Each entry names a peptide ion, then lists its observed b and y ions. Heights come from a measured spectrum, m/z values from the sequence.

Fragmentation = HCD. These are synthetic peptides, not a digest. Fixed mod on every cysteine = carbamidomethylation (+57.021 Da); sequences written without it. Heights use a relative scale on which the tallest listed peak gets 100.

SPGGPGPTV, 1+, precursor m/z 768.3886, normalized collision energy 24
```
185.09 (1) b2
299.14 (2) b4
316.19 (11) y3
373.21 (2) y4
396.19 (5) b5
453.21 (20) b6
470.26 (100) y5
527.28 (34) y6
550.26 (3) b7
584.30 (50) y7
651.31 (24) b8
681.36 (15) y8
```

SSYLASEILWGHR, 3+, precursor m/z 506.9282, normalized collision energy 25
```
175.07 (28) b2
175.12 (7) y1
278.14 (4) y4^2
312.18 (5) y2
334.68 (5) y5^2
338.13 (16) b3
369.20 (26) y3
391.23 (3) y6^2
451.22 (4) b4
455.75 (4) y7^2
499.26 (26) y8^2
522.26 (1) b5
534.78 (97) y9^2
555.28 (41) y4
591.32 (87) y10^2
668.36 (29) y5
672.86 (100) y11^2
716.37 (23) y12^2
738.33 (2) b7
781.45 (12) y6
851.41 (3) b8
910.49 (7) y7
997.52 (13) y8
1068.56 (15) y9
```

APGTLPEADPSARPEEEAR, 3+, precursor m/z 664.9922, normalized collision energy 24
```
169.10 (3) b2
226.12 (2) b3
246.16 (6) y2
327.17 (6) b4
440.25 (20) b5
571.28 (84) y10^2
664.32 (4) y12^2
728.84 (2) y13^2
777.36 (100) y14^2
833.91 (12) y15^2
852.41 (18) b9
874.41 (3) b17^2
884.43 (3) y16^2
912.94 (14) y17^2
```

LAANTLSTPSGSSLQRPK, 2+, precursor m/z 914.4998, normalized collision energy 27
```
471.26 (12) b5
584.34 (6) b6
729.90 (6) y14^2
786.92 (12) y15^2
822.44 (24) y16^2
857.96 (6) y17^2
1056.58 (100) y10
1157.63 (24) y11
1244.66 (53) y12
1357.74 (18) y13
1458.79 (6) y14
```

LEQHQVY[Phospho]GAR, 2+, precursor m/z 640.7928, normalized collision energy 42
```
175.12 (73) y1
243.13 (31) b2
246.16 (11) y2
303.18 (32) y3
371.19 (8) b3
455.70 (25) y7^2
508.25 (7) b4
518.22 (6) b8^2
546.21 (66) y4
636.31 (5) b5
645.28 (100) y5
773.33 (9) y6
910.39 (36) y7
```

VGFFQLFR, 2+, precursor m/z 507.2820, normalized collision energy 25
```
157.10 (24) b2
175.12 (11) y1
304.17 (30) b3
322.19 (24) y2
355.70 (11) y5^2
429.24 (46) y6^2
435.27 (35) y3
451.23 (5) b4
457.75 (4) y7^2
563.33 (77) y4
579.29 (4) b5
692.38 (4) b6
710.40 (100) y5
839.45 (2) b7
857.47 (41) y6
914.49 (99) y7
```

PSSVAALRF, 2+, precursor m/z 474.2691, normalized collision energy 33
```
166.09 (8) y1
185.09 (20) b2
272.12 (11) b3
322.19 (2) y2
371.19 (3) b4
391.73 (2) b8^2
435.27 (5) y3
506.31 (18) y4
577.35 (56) y5
676.41 (20) y6
763.45 (68) y7
850.48 (100) y8
```

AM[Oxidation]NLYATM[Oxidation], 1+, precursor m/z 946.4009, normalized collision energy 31
```
166.05 (14) y1
219.08 (41) b2
267.10 (47) y2
333.12 (100) b3
338.14 (12) y3
446.21 (70) b4
501.20 (19) y4
609.27 (10) b5
781.35 (10) b7
```

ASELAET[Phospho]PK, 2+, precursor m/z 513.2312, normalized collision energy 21
```
159.08 (24) b2
244.17 (6) y2
288.12 (30) b3
313.13 (3) y5^2
369.68 (2) y6^2
401.20 (20) b4
425.18 (30) y3
434.20 (13) y7^2
472.24 (9) b5
477.71 (18) y8^2
554.22 (28) y4
601.28 (3) b6
625.26 (100) y5
738.34 (74) y6
867.39 (35) y7
954.42 (9) y8
```